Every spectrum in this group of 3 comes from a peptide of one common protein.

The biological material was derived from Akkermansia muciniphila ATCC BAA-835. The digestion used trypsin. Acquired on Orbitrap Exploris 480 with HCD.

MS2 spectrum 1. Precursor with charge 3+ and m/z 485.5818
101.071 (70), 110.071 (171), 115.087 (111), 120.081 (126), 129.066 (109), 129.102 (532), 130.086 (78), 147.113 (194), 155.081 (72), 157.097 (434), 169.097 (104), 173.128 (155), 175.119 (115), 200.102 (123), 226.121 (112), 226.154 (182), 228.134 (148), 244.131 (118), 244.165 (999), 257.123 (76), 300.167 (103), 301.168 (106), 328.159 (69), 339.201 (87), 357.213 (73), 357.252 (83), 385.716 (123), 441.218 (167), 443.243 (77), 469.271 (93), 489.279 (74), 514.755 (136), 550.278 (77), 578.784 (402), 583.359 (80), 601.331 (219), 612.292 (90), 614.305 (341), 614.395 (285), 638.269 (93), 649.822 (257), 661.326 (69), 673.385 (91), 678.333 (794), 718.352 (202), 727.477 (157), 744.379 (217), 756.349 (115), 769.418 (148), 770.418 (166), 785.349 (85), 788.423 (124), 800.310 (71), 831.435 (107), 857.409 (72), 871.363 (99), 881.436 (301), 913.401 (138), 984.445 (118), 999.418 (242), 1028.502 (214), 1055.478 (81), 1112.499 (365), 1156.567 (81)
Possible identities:
1. VGAAGAFHEEELPK - secure
Identified fragments: [(101.071, "int GA-CO"), (110.071, "immonium H"), (120.081, "immonium F"), (129.066, "int GA"), (129.102, "a2"), (130.086, "y1-NH3"), (147.113, "y1"), (157.097, "b2"), (200.102, "int GAA"), (226.154, "y2-H2O"), (228.134, "b3"), (244.165, "y2"), (257.123, "int GAAG"), (357.252, "y3"), (441.218, "y7(2+)"), (514.755, "y8(2+)"), (550.278, "y9(2+)"), (578.784, "y10(2+)"), (614.305, "y11(2+)"), (649.822, "y12(2+)"), (678.333, "y13(2+)"), (744.379, "y6"), (881.436, "y7"), (1028.502, "y8"), (1156.567, "y10")]

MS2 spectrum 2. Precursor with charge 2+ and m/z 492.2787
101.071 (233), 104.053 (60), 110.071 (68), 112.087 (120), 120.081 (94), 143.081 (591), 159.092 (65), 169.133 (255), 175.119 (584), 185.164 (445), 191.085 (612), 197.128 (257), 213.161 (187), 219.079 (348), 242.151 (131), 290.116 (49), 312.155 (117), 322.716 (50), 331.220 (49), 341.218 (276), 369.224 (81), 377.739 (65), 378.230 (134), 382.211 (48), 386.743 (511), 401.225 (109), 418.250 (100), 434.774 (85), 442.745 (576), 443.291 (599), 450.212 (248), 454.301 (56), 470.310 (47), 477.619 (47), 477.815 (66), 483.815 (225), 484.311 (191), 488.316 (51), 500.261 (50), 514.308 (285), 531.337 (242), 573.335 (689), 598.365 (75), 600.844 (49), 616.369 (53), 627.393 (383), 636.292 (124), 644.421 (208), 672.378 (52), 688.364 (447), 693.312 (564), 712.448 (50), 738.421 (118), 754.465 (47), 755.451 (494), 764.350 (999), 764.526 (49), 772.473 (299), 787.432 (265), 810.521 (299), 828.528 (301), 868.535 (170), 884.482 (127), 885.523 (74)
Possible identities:
1. VPVDPTSLR - secure
Identified fragments: [(112.087, "immonium R-NH3"), (169.133, "a2"), (175.119, "y1"), (197.128, "b2"), (312.155, "int PVD"), (442.745, "y8(2+)"), (573.335, "y5"), (688.364, "y6"), (787.432, "y7"), (884.482, "y8")]
Probable second peptide in the scan: VLQILSRR/2 at m/z 492.82, with b2 213.161, y2 331.220, b3 341.218, y3 418.250, b4 454.301, y4 531.337, y5 644.421, y6 772.473, b7 810.521

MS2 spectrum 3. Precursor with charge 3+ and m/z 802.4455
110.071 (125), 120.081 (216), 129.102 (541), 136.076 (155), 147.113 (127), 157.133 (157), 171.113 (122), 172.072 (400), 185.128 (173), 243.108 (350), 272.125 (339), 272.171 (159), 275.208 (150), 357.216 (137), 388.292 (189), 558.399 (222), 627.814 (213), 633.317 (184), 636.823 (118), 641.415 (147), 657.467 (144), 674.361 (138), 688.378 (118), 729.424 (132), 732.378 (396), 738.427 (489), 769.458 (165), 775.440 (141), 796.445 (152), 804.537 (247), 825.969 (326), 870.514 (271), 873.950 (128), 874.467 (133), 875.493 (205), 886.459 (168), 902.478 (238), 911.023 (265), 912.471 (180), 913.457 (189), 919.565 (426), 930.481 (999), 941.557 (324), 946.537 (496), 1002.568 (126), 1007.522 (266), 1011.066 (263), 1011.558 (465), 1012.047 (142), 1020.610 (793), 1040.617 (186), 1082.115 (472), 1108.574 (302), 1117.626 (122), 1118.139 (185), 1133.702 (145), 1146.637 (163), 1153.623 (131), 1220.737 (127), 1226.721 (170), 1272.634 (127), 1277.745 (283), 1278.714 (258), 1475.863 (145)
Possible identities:
1. VGDLEAAVTHSVSVVATQLQKPR - secure
Identified fragments: [(110.071, "immonium H"), (129.102, "a2"), (272.125, "b3"), (272.171, "y2"), (357.216, "int SVVA"), (641.415, "y5"), (674.361, "b14-H2O(2+)"), (769.458, "y6"), (775.440, "y14(2+)"), (796.445, "p-H2O(3+)"), (825.969, "y15(2+)"), (870.514, "y7"), (873.950, "b18-H2O(2+)"), (875.493, "y16(2+)"), (911.023, "y17(2+)"), (930.481, "b19-H2O(2+)"), (941.557, "y8"), (946.537, "y18(2+)"), (1011.066, "y19(2+)"), (1040.617, "y9"), (1153.623, "y22(2+)"), (1226.721, "y11")]

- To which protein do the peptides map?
  MotA/TolQ/ExbB proton channel (Amuc_1238, B2URH8).

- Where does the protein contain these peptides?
  VGDLEAAVTHSVSVVATQLQKPR (213-235), VGAAGAFHEEELPK (236-249), VPVDPTSLR (250-258).

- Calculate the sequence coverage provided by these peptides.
  The covered part amounts to 46 of 263 residues (17%).